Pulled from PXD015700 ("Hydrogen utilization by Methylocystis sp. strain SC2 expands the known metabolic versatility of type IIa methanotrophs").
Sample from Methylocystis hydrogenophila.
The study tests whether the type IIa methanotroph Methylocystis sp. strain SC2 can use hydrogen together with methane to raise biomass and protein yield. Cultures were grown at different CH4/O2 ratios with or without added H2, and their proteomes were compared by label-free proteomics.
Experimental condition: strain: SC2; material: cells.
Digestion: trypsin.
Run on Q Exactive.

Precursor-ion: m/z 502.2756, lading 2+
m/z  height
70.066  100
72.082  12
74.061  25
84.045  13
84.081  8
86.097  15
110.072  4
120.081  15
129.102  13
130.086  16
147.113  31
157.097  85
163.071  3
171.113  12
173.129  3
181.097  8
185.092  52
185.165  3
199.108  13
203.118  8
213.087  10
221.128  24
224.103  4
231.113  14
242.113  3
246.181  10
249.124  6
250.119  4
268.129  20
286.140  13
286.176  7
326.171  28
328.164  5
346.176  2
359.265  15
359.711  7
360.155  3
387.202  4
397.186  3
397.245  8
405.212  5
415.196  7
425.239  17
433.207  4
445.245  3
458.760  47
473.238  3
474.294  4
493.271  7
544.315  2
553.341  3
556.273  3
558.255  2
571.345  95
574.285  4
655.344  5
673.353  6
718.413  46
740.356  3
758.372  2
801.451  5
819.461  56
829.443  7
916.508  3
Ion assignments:
y1 +K 147.113
y2 +V 246.181
y3 +L 359.265
y4 +D 474.294
y5 +P 571.345
y5++ 286.176
y6 +F 718.413
y6++ 359.711
y7 +T 819.461
y8 +P 916.508
y8++ 458.760
b2 +SP 185.092
b3 +T 286.140
b4 +F 433.207
b7 +PDL 758.372
y1-H2O 129.102
y1-NH3 130.086
y7-H2O 801.451
b3-H2O 268.129
b4-H2O 415.196
b7-H2O 740.356
a2 157.097
a4 405.212
prec-H2O++ 493.271
internal PT-CO 171.113
internal PT-H2O 181.097
internal PT 199.108
internal PD 213.087
internal TF-CO 221.128
internal TF-H2O 231.113
internal TF 249.124
internal PDL 326.171
internal PTF-H2O 328.164
internal PTF 346.176
internal FPD 360.155
internal PDLV 425.239
internal FPDL 473.238
internal PTFPD 558.255
immonium P 70.066
immonium V 72.082
immonium T 74.061
immonium K-NH3 84.081
immonium L/I 86.097
immonium F 120.081
ID: SPTFPDLVK
Certainty: 0.99
Close rivals: n/a
Formula: C47H74N10O14
Monoisotopic mass: 1002.5386 Da
Precursor error: -1.9 ppm
Bonds covered: 8 of 8
Stretches of unproven order: none